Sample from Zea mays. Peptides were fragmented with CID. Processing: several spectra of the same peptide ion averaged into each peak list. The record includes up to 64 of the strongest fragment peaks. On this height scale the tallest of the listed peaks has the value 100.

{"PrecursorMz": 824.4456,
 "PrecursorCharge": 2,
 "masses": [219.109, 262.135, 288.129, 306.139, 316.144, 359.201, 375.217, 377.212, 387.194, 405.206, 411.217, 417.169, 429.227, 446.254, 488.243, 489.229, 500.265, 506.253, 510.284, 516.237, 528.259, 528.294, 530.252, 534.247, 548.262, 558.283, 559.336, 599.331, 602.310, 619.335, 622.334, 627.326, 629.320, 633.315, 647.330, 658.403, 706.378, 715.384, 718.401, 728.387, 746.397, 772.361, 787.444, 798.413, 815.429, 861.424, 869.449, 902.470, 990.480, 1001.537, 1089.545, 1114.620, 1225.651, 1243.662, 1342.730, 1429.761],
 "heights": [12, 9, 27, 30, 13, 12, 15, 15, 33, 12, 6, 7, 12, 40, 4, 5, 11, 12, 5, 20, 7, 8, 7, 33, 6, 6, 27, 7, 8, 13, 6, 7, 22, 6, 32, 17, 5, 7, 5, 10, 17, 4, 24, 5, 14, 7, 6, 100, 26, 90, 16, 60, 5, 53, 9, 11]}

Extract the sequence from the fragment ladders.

Precursor m/z = 824.4456, charge = 2+, neutral mass = 1646.877 Da.

y-ion series, C-terminus onward, starting at 19.018 (water plus a proton):
y2 262.135: +243.117 = maybe D + K, or G + W, or R + S; order not shown
y3 375.217: +113.082 = L/I
y4 446.254: +71.037 = A
y5 559.336: +113.082 = L/I
y6 658.403: +99.067 = V
y7 787.444: +129.041 = E
y8 902.470: +115.026 = D
y9 1001.537: +99.067 = V
y10 1114.620: +113.083 = L/I
y11 1243.662: +129.042 = E
y12 1342.730: +99.068 = V
y13 1429.761: +87.031 = S
Last y -> MH+ (whole peptide): 218.12 = maybe A + F; order not shown

From a start of one proton (1.007), the b ions read from the N-terminal end:
b2 219.109: +218.102 = maybe A + F; order not shown
b3 306.139: +87.030 = S
b4 405.206: +99.067 = V
b5 534.247: +129.041 = E
b6 647.330: +113.083 = L/I
b7 746.397: +99.067 = V
b8 861.424: +115.027 = D

What the steps support is [218.102]SVELVDEVLAL[243.117]; they leave the rest open. Each L may be isoleucine.

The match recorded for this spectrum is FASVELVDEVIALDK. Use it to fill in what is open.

FA accounts for the 218.102 gap (calc. 218.106).
DK accounts for the 243.117 gap (calc. 243.122).
Total: 1646.877 Da calculated, 1646.877 Da from the precursor.

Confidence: near certain, 99%
Annotation:
mz,ion
219.109,b2
262.135,y2
288.129,b3-H2O
306.139,b3
316.144,int SVE
375.217,y3
377.212,a4
387.194,b4-H2O
405.206,b4
429.227,y4-NH3
446.254,y4
506.253,a5
516.237,b5-H2O
534.247,b5
559.336,y5
619.335,a6
622.334,y11++
629.320,b6-H2O
647.330,b6
658.403,y6
706.378,y13-H2O++
715.384,y13++
718.401,a7
728.387,b7-H2O
746.397,b7
787.444,y7
815.429,precursor-H2O++
861.424,b8
902.470,y8
1001.537,y9
1114.620,y10
1225.651,y11-H2O
1243.662,y11
1342.730,y12
1429.761,y13